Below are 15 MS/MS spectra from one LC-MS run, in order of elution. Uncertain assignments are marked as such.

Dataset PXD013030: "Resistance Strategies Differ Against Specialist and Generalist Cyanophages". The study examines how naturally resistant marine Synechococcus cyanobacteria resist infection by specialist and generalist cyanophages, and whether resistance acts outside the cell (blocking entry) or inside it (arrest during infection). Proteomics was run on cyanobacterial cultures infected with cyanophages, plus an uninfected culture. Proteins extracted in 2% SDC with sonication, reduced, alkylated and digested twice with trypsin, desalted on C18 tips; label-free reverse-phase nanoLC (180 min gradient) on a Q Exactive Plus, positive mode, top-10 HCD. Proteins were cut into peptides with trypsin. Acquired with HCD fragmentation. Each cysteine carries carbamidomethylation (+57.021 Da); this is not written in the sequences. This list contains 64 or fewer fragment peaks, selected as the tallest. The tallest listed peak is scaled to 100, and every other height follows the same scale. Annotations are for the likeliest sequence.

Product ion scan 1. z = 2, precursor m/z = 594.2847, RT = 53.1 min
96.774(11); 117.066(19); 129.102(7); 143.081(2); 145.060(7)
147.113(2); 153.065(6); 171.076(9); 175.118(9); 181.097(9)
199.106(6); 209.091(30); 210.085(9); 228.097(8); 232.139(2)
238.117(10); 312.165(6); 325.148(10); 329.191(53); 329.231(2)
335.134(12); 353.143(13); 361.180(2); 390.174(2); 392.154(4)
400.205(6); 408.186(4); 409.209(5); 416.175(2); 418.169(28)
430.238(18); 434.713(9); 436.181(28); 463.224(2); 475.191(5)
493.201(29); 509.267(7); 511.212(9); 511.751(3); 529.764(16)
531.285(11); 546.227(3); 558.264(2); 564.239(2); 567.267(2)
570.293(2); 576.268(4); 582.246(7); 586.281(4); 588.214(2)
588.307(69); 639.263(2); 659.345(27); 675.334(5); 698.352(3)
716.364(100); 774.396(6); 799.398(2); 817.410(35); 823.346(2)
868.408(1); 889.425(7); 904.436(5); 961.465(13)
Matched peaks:
117.066 → int GS-CO
145.060 → int GS
175.118 → y1
199.106 → a2
209.091 → b2-H2O
232.139 → y2
312.165 → y3-NH3
329.191 → y3
353.143 → b4-H2O
400.205 → y9-H2O^2
409.209 → y9^2
430.238 → y4
511.212 → b6-H2O
529.764 → y12^2
531.285 → y5
570.293 → y6-H2O
582.246 → b7-H2O
588.307 → y6
639.263 → b8-H2O
659.345 → y7
698.352 → y8-H2O
716.364 → y8
799.398 → y9-H2O
817.410 → y9
904.436 → y10
961.465 → y11
Interpretation: EPGSTGAGTTPGR - 99%

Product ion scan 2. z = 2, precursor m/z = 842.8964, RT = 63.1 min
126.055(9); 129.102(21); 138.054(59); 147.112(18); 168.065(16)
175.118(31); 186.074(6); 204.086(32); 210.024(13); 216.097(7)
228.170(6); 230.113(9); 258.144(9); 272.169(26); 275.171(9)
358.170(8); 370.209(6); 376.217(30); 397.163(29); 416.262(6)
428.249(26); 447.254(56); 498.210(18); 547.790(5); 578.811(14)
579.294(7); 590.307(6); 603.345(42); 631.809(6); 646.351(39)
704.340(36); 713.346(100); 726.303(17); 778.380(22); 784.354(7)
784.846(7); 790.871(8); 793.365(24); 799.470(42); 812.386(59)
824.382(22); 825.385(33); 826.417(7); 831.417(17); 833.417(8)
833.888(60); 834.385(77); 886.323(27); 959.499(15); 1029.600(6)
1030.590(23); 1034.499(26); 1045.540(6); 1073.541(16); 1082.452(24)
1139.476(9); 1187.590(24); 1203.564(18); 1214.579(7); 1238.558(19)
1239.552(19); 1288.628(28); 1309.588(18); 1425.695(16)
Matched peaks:
129.102 → y1-H2O
147.112 → y1
216.097 → int TN
230.113 → int TQ
258.144 → y2-NH3
275.171 → y2
376.217 → y3
397.163 → b3
447.254 → y4
498.210 → b4
603.345 → y6
704.340 → y13-H2O^2
713.346 → y13^2
726.303 → b6
784.354 → y14-H2O^2
784.846 → y14-NH3^2
793.365 → y14^2
799.470 → y8
833.888 → prec-H2O^2
834.385 → prec-NH3^2
886.323 → b7
959.499 → y9
1073.541 → y10
1082.452 → b9
1139.476 → b10
1187.590 → y11
1238.558 → b11
1239.552 → b11 iso1
1288.628 → y12
1309.588 → b12
1425.695 → y13
Interpretation: VCHTNNCPVGVATQK - 99%

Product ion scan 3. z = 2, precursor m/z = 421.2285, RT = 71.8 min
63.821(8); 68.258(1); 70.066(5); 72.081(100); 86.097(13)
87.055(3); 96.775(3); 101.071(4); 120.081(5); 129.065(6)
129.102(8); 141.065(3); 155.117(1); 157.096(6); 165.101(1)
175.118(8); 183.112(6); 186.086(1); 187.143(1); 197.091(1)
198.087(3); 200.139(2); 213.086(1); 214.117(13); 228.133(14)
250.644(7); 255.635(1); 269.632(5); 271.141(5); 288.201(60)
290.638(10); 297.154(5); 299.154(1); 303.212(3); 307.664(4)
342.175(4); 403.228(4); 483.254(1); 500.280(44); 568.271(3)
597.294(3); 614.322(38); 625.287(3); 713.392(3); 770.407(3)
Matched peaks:
70.066 → imm. P
72.081 → imm. V
86.097 → imm. L/I
87.055 → imm. N
101.071 → a2
129.065 → b2
129.102 → int GV-CO
157.096 → int GV
175.118 → y1
200.139 → a3
213.086 → int PD
214.117 → int VN
228.133 → b3
250.644 → y4^2
271.141 → int GVN
288.201 → y2
299.154 → y5-NH3^2
307.664 → y5^2
342.175 → b4
403.228 → y3
483.254 → y4-NH3
500.280 → y4
597.294 → y5-NH3
614.322 → y5
713.392 → y6
770.407 → y7
Interpretation: AGVNPDIR - 99%

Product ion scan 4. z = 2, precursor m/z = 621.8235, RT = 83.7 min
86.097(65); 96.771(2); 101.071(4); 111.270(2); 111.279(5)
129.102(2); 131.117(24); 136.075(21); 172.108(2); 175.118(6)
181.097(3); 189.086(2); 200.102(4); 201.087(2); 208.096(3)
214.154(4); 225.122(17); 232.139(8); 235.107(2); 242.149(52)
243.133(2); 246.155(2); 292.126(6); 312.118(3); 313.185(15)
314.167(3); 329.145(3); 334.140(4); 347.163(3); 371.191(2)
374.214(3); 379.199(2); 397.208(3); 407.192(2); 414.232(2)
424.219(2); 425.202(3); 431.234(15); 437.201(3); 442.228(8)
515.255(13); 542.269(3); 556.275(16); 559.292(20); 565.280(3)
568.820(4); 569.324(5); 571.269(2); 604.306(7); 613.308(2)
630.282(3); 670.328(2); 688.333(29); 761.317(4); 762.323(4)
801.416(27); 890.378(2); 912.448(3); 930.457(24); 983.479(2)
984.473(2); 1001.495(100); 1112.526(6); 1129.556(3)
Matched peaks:
86.097 → imm. L/I
101.071 → imm. Q
172.108 → int QA-CO
175.118 → y1
200.102 → int QA
201.087 → int AE
214.154 → a2
225.122 → b2-NH3
242.149 → b2
243.133 → int EL
246.155 → y2
313.185 → b3
314.167 → int AEL
329.145 → int QAE
371.191 → int LEQ
374.214 → y4
414.232 → a4
424.219 → b4-H2O
425.202 → b4-NH3
431.234 → y5
442.228 → b4
542.269 → y6-NH3
556.275 → y11-H2O^2
559.292 → y6
565.280 → y11^2
613.308 → prec-NH3^2
670.328 → y7-H2O
688.333 → y7
801.416 → y8
912.448 → y9-H2O
930.457 → y9
983.479 → y10-H2O
984.473 → y10-NH3
1001.495 → y10
1112.526 → y11-NH3
1129.556 → y11
Interpretation: LQAELEQGGAAR - 99%

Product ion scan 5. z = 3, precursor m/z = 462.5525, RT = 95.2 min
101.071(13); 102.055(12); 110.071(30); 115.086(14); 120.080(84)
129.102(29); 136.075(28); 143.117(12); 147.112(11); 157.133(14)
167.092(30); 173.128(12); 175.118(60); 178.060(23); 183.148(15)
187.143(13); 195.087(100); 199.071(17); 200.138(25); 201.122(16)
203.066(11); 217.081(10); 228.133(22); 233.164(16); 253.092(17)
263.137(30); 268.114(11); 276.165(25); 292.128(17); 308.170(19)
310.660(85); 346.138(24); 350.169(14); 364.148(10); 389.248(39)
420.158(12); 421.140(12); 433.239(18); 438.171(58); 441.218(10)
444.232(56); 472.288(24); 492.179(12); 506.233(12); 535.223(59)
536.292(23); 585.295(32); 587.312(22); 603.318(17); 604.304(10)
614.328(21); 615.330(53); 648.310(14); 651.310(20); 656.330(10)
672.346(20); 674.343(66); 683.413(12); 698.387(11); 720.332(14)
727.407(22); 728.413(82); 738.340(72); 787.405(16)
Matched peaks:
110.071 → imm. H
175.118 → y1
268.114 → b5^2
276.165 → y2
389.248 → y3
420.158 → b4-H2O
421.140 → b4-NH3
438.171 → b4
441.218 → prec-CH4SO^3
472.288 → y4-CH4SO
535.223 → b5
587.312 → y5-CH4SO
648.310 → b6
651.310 → y5
674.343 → y6-CH4SO
720.332 → y6-H2O
738.340 → y6
Interpretation: ANHDPISDM[Oxidation]LTR - 99%

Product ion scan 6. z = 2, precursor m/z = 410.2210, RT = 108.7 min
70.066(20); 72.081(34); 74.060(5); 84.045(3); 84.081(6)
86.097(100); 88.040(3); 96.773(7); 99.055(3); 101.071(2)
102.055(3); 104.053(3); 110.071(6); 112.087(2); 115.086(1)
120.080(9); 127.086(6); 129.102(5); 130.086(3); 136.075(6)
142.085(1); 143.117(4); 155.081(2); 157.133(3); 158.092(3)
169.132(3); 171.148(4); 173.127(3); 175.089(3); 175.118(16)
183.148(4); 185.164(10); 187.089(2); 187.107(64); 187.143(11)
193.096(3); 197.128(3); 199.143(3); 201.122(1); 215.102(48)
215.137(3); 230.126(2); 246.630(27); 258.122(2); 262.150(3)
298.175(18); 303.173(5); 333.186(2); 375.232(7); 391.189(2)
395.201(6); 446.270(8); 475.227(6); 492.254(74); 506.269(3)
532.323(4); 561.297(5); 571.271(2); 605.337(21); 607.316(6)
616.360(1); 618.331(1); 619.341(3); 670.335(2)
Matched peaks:
70.066 → imm. P
72.081 → imm. V
86.097 → imm. L/I
88.040 → a1
112.087 → imm. R-NH3
127.086 → int PG-CO
136.075 → imm. Y
155.081 → int PG
158.092 → y1-NH3
175.118 → y1
187.107 → a2
215.102 → b2
246.630 → y4^2
303.173 → y5^2
395.201 → y3
475.227 → y4-NH3
492.254 → y4
605.337 → y5
Interpretation: DVLPGYR - 75%

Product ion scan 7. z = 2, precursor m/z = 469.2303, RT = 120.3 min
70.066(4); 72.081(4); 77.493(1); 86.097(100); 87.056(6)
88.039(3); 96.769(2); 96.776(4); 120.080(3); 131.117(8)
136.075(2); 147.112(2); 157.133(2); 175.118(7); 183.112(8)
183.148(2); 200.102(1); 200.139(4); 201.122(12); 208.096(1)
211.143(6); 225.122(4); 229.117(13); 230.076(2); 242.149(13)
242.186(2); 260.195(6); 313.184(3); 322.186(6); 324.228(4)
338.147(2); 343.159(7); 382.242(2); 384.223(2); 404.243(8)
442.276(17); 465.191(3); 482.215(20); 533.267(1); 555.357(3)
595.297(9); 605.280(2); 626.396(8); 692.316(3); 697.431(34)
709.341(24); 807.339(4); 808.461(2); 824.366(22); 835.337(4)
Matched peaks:
86.097 → imm. L/I
87.056 → imm. N
88.039 → imm. D
120.080 → imm. F
175.118 → y1
201.122 → a2
229.117 → b2
230.076 → int DN
322.186 → y2
343.159 → b3
465.191 → y3-NH3
482.215 → y3
595.297 → y4
692.316 → y5-NH3
709.341 → y5
807.339 → y6-NH3
824.366 → y6
Interpretation: LDNICFR - 99%

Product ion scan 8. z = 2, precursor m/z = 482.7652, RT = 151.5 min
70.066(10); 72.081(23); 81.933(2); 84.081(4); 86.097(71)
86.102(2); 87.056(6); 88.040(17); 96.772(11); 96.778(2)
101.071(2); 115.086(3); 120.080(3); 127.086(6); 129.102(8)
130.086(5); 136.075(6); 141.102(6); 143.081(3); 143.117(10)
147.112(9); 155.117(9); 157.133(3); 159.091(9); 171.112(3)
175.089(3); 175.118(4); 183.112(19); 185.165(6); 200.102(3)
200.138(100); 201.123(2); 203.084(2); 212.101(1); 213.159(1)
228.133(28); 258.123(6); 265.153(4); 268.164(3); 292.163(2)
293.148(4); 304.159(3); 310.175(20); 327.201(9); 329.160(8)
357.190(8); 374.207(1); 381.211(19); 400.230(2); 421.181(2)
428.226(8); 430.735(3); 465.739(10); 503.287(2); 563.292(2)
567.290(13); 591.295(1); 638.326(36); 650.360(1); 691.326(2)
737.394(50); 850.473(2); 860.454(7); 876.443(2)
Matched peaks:
72.081 → imm. V
84.081 → imm. K-NH3
86.097 → imm. L/I
87.056 → a1
120.080 → imm. F
129.102 → y1-H2O
130.086 → y1-NH3
143.117 → int VA-CO
147.112 → y1
159.091 → imm. W
171.112 → int VA
185.165 → int LV-CO
200.138 → a2
213.159 → int LV
228.133 → b2
258.123 → int AW
310.175 → b3-NH3
327.201 → b3
357.190 → int VAW
381.211 → y3
567.290 → y4
638.326 → y5
737.394 → y6
850.473 → y7
Interpretation: NLVAWSFK - 98%

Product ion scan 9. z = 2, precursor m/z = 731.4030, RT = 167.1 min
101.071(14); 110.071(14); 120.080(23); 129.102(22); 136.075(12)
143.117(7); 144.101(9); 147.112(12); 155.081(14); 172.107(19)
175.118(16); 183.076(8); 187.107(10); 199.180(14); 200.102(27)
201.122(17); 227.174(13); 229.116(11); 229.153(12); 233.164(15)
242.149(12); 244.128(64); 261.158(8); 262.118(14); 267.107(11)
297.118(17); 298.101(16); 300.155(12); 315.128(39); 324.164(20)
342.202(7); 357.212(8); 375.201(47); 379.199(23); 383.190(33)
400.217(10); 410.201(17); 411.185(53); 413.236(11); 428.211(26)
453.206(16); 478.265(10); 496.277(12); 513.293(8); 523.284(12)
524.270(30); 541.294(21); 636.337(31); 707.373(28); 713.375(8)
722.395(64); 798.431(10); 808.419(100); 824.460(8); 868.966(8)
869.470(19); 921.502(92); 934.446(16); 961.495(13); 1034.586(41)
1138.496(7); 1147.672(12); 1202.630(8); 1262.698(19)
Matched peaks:
101.071 → a1
129.102 → y1-H2O
147.112 → y1
172.107 → a2
183.076 → b2-NH3
199.180 → int LL-CO
200.102 → b2
201.122 → int TV
227.174 → int LL
229.116 → int DL
297.118 → b3-H2O
298.101 → b3-NH3
300.155 → int ADL
315.128 → b3
342.202 → int DLL
379.199 → y3
400.217 → a4
410.201 → b4-H2O
411.185 → b4-NH3
413.236 → int ADLL
428.211 → b4
478.265 → y4
523.284 → b5-H2O
524.270 → b5-NH3
541.294 → b5
636.337 → y6
707.373 → y7
722.395 → prec-H2O^2
808.419 → y8
921.502 → y9
1034.586 → y10
1147.672 → y11
1262.698 → y12
Interpretation: QADLLITAGTVTMK - 99%

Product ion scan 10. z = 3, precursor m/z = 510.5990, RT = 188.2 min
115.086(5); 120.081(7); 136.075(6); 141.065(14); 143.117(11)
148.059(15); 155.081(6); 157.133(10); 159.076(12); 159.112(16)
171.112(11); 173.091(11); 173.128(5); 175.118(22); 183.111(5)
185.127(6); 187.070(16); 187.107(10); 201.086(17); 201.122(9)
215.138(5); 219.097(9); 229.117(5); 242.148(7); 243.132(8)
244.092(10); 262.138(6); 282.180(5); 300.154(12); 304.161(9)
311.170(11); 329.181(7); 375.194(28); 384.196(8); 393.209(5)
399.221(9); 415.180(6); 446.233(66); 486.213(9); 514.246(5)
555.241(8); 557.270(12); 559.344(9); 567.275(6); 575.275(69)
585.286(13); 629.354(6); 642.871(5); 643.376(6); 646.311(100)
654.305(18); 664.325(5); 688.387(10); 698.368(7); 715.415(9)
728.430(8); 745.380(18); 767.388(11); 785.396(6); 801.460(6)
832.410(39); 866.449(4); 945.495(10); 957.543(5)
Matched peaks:
143.117 → int GL-CO
159.076 → a2
159.112 → int SV-CO
171.112 → int GL
173.091 → int AE-CO
173.128 → int LS-CO
175.118 → y1
183.111 → int LS-H2O
187.070 → b2
187.107 → int SV
201.086 → int AE
201.122 → int LS
215.138 → int LE-CO
229.117 → int EV
243.132 → int LE
244.092 → b3
300.154 → int GLE
304.161 → y2
375.194 → y3
399.221 → int GLEV
415.180 → int DGLE
446.233 → y4
486.213 → b5
557.270 → y5-H2O
567.275 → b6-H2O
575.275 → y5
585.286 → b6
646.311 → y6
698.368 → b7
745.380 → y7
767.388 → b8-H2O
785.396 → b8
832.410 → y8
866.449 → b9-H2O
945.495 → y9
Interpretation: ADGLEVLSVAEAAER - 99%

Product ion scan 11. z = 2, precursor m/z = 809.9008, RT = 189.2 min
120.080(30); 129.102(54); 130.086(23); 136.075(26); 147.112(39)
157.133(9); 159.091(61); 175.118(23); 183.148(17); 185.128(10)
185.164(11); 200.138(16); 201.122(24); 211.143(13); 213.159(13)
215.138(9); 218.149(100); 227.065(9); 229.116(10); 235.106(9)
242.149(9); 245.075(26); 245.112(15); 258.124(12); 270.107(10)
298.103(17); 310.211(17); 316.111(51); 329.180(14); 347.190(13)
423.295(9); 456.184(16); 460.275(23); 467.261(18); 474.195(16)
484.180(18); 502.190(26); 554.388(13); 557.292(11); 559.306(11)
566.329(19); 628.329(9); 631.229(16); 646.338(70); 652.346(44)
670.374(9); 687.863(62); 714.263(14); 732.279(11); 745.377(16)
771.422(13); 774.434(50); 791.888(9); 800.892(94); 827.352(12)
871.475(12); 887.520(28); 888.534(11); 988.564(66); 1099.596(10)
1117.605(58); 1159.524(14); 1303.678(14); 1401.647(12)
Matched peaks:
129.102 → y1-H2O
130.086 → y1-NH3
147.112 → y1
159.091 → imm. W
200.138 → y2-H2O
201.122 → y2-NH3
215.138 → int TL
218.149 → y2
227.065 → b2-H2O
245.075 → b2
258.124 → int AW
298.103 → b3-H2O
316.111 → b3
329.180 → y3-H2O
347.190 → y3
460.275 → y4
474.195 → a4
484.180 → b4-H2O
502.190 → b4
559.306 → y10^2
628.329 → y6-H2O
631.229 → b5
646.338 → y6
652.346 → y11^2
687.863 → y12^2
714.263 → b6-H2O
732.279 → b6
745.377 → y13^2
774.434 → y7
800.892 → prec-H2O^2
827.352 → b7-H2O
887.520 → y8
988.564 → y9
1099.596 → y10-H2O
1117.605 → y10
1159.524 → b10
1303.678 → y11
1401.647 → b12
Interpretation: EDAWETLKGELEAK - 99%

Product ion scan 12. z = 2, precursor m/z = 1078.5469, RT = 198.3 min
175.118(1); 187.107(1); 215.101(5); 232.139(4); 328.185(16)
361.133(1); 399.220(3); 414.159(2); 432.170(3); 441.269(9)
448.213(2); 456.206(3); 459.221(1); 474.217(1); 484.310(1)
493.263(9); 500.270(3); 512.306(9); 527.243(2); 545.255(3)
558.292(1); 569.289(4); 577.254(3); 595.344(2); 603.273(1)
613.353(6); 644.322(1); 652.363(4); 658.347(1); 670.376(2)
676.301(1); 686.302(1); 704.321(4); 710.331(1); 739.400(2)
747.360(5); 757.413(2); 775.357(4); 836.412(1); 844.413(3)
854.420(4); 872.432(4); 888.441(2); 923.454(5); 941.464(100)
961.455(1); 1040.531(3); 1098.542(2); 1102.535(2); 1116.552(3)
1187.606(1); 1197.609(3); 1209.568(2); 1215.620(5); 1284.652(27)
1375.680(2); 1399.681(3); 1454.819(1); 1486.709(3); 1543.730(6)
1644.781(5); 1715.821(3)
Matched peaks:
175.118 → y1
232.139 → y2
361.133 → int TGSD
441.269 → b4
448.213 → y4
459.221 → int DPFV
484.310 → a5
512.306 → b5
577.254 → y5
595.344 → b6-H2O
613.353 → b6
652.363 → b7-H2O
670.376 → b7
739.400 → b8-H2O
747.360 → y7
844.413 → y8
854.420 → b9-H2O
872.432 → b9
923.454 → y9-H2O
941.464 → y9
1040.531 → y10
1098.542 → b11-H2O
1116.552 → b11
1187.606 → y11
1197.609 → b12-H2O
1215.620 → b12
1284.652 → y12
1399.681 → y13
1486.709 → y14
1543.730 → y15
1644.781 → y16
1715.821 → y17
Interpretation: EVIVATGSDPFVPPGIETDGR - 95%

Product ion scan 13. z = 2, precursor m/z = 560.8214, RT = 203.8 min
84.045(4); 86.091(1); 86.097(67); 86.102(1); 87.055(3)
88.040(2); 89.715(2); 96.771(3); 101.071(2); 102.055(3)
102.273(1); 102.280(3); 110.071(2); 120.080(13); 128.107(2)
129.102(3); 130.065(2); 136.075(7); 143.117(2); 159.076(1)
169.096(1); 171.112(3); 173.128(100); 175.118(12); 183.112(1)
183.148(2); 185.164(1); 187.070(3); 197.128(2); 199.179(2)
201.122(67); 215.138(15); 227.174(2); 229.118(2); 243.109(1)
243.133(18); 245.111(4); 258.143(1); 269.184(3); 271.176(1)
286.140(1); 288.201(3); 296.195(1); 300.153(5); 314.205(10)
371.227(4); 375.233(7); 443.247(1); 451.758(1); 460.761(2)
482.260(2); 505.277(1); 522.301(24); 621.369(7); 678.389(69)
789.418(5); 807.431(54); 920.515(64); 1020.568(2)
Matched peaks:
84.045 → imm. E-H2O
86.097 → imm. L/I
102.055 → imm. E
120.080 → imm. F
159.076 → int EG-CO
173.128 → a2
175.118 → y1
183.112 → b2-H2O
187.070 → int EG
199.179 → int IL-CO
201.122 → b2
215.138 → int LE-CO
227.174 → int IL
243.133 → int LE
271.176 → y2-NH3
286.140 → int EGV
288.201 → y2
296.195 → b3-H2O
300.153 → int LEG
314.205 → b3
375.233 → y3
443.247 → b4
451.758 → y8-H2O^2
460.761 → y8^2
482.260 → b5-H2O
505.277 → y4-NH3
522.301 → y4
621.369 → y5
678.389 → y6
789.418 → y7-H2O
807.431 → y7
920.515 → y8
Interpretation: SILEGVFSLR - 99%

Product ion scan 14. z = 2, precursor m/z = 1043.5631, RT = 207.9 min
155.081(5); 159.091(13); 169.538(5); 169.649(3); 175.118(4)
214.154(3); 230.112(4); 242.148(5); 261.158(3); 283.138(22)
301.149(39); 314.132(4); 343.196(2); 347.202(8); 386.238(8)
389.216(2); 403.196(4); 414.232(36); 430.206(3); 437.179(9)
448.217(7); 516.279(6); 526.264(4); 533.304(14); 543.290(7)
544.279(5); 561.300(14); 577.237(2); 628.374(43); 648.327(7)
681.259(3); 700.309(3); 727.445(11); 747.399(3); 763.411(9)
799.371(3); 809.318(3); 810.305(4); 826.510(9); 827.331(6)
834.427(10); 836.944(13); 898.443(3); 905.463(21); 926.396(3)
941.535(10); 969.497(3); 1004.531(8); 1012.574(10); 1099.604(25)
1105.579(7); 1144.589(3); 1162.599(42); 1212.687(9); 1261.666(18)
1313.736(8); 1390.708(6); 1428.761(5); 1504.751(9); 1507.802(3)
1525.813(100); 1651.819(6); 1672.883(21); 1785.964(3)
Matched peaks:
155.081 → b2-H2O
175.118 → y1
214.154 → int QI-CO
230.112 → int TQ
242.148 → int QI
261.158 → int IF
283.138 → b3-H2O
301.149 → b3
314.132 → int PDT
343.196 → int TQI
347.202 → y3
386.238 → a4
389.216 → int QIF
414.232 → b4
533.304 → a5
543.290 → b5-H2O
544.279 → b5-NH3
561.300 → b5
628.374 → y6
727.445 → y7
763.411 → y15^2
826.510 → y8
836.944 → y16^2
941.535 → y9
969.497 → b9-H2O
1012.574 → y10
1099.604 → y11
1212.687 → y12
1313.736 → y13
1428.761 → y14
1507.802 → y15-H2O
1525.813 → y15
1672.883 → y16
1785.964 → y17
Interpretation: ATQIFPDTLSADVVPALTAR - 99%

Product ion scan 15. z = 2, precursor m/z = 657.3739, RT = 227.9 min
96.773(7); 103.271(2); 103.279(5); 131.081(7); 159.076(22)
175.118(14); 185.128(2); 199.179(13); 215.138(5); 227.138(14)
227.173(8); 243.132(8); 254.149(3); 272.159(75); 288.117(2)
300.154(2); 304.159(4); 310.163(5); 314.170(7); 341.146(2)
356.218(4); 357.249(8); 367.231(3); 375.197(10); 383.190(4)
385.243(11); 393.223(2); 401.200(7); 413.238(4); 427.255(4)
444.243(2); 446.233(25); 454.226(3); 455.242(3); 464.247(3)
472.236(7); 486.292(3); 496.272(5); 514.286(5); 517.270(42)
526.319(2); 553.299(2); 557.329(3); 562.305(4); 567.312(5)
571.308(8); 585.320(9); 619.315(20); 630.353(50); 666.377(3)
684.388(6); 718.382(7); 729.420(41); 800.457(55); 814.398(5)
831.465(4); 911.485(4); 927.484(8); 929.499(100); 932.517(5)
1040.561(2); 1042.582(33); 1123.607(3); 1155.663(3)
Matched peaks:
131.081 → a2
159.076 → b2
175.118 → y1
185.128 → int AL
199.179 → int LI-CO
215.138 → int IE-CO
227.173 → int LI
243.132 → int IE
254.149 → b3-H2O
272.159 → b3
300.154 → int EAV
304.159 → y2
314.170 → int IEA
356.218 → int LIE
357.249 → a4
367.231 → b4-H2O
375.197 → y3
385.243 → b4
413.238 → int IEAV
427.255 → int ALIE
446.233 → y4
486.292 → a5
496.272 → b5-H2O
514.286 → b5
517.270 → y5
557.329 → a6
567.312 → b6-H2O
585.320 → b6
630.353 → y6
666.377 → b7-H2O
684.388 → b7
729.420 → y7
800.457 → y8
911.485 → y9-H2O
929.499 → y9
1042.582 → y10
1155.663 → y11
Interpretation: SALIEAVLAAAER - 99%
Further peaks fit a co-eluting peptide: SGRPITDSLLTLVPEAFR, 3+, precursor 658.03. Ions: y3 393.223, y5 619.315, y6 718.382, b8 814.398, y7 831.465, b9 927.484, y8 932.517, b10 1040.561